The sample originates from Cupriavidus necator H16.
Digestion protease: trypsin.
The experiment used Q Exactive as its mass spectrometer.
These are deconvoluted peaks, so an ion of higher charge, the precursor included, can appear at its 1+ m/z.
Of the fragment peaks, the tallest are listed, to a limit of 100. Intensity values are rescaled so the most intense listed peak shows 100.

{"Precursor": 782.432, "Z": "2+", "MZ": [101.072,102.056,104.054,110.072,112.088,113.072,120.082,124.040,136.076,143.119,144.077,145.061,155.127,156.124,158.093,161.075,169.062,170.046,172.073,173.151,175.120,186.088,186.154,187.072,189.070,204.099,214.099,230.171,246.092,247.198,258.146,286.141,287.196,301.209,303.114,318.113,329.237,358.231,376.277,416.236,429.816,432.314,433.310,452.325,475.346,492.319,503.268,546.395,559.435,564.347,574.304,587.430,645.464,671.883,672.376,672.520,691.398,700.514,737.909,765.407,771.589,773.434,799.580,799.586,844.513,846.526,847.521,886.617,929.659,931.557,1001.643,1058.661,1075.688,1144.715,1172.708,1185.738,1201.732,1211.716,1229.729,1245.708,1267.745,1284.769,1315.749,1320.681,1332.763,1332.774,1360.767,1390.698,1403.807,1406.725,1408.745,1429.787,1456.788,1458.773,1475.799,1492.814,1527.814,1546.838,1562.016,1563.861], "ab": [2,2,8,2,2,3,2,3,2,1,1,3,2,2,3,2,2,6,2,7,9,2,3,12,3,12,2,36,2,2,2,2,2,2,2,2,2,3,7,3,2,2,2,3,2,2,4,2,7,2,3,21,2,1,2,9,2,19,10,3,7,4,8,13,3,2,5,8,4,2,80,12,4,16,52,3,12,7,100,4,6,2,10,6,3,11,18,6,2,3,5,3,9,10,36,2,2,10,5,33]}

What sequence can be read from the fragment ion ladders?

Since the precursor at m/z 782.432 has charge 2+, its neutral mass is 1562.849 Da.

Series: b; read from: N-terminus; start: a proton (1.007):
b1 587.430: +586.423 = K(+229.16) with the terminal +229.16
b2 700.514: +113.084 = L/I
b3 799.580: +99.066 = V
b4 886.617: +87.037 = S
b5 1001.643: +115.026 = D
b6 1058.661: +57.018 = G
b7 1172.708: +114.047 = N
b8 1229.729: +57.021 = G
b9 1360.767: +131.038 = M
Delta (MH+ - H2O - last b): 185.08 = perhaps A + N, or G + Q (order unknown)

Putting the steps together: (tmt)-K(tmt)LVSDGNGM<185.08>. This is not a full sequence. Each L may be isoleucine.

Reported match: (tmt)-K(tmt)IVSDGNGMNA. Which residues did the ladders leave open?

NA weighs 185.080, for the gap of 185.08.
Its calculated mass is 1562.849 Da, and the precursor gives 1562.849.

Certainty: confident, 99%
Labelled peaks:
mz,ion
104.054,immonium M
144.077,internal-GN-CO
161.075,internal-GM-CO
172.073,internal-GN
186.088,y2-H2O
187.072,y2-NH3
189.070,internal-GM
204.099,y2
230.171,intact tag
246.092,internal-MN
303.114,internal-NGM
318.113,y3-NH3
492.319,b5-H2O²⁺
559.435,a1
587.430,b1
671.883,b9-H2O²⁺
672.376,b9-NH3²⁺
672.520,a2
700.514,b2
737.909,b10²⁺
771.589,a3
773.434,p-H2O²⁺
799.580,b3
886.617,b4
1001.643,b5
1058.661,b6
1144.715,a7
1172.708,b7
1201.732,a8
1211.716,b8-H2O
1229.729,b8
1332.774,a9
1360.767,b9
1456.788,b10-H2O
1563.861,p